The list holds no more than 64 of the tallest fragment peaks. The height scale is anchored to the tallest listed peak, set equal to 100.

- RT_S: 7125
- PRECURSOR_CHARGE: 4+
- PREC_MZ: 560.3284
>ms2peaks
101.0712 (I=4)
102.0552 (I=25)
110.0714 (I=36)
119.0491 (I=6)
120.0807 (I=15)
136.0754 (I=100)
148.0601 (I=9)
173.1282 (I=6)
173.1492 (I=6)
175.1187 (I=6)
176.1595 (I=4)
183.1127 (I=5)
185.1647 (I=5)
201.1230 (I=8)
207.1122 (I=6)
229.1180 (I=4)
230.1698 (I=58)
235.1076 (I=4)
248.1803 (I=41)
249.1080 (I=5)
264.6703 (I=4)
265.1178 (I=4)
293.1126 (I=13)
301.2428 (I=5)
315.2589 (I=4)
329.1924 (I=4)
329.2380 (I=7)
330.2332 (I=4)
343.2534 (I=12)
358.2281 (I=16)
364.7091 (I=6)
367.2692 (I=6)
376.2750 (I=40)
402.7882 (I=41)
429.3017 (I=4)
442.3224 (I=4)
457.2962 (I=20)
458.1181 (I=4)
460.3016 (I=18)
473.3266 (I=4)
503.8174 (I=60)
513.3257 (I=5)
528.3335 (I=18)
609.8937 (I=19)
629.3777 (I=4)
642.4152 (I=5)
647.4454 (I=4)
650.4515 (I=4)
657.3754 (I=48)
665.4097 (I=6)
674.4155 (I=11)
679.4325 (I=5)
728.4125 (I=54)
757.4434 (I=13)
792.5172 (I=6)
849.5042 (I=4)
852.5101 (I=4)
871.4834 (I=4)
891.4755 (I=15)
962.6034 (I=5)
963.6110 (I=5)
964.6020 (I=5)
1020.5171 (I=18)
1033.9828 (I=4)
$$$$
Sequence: [TMT6plex]-QVAEAYEVLSDAK[TMT6plex]K[TMT6plex] - 0.99
PTMs: a TMT 6/10/11-plex tag on the N-terminus, a TMT 6/10/11-plex tag on K13 and a TMT 6/10/11-plex tag on K14 | Chemical formula: C92[13C]12H171N20[15N]3O30 | Theoretical neutral mass: 2237.2876 Da | Bond coverage: 12 of 13 | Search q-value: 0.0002 | Taxon: Mus musculus | Order not shown by the fragments: V8-L9
Identified fragments: 376.28 y1, 367.27 y2++, 402.79 y3++, 460.30 y4++, 503.82 y5++, 609.89 y7++, 674.42 y8++, 358.23 b1, 457.30 b2, 528.33 b3, 657.38 b4, 728.41 b5, 891.48 b6, 1020.52 b7, 665.41 y8-H2O++, 330.23 a1, 429.30 a2, 629.38 a4, 173.13 internal LS-CO, 183.11 internal LS-H2O, 201.12 internal LS, 207.11 internal AY-CO, 229.12 internal EV, 235.11 internal AY, 265.12 internal YE-CO, 293.11 internal YE, 101.07 imm(Q), 102.06 imm(E), 136.08 imm(Y), 230.17 whole tag

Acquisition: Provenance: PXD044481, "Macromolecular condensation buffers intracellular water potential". Sample source (organism): Mus musculus. Proteolytic enzyme: trypsin. Acquisition details: instrument Q Exactive, fragmentation HCD.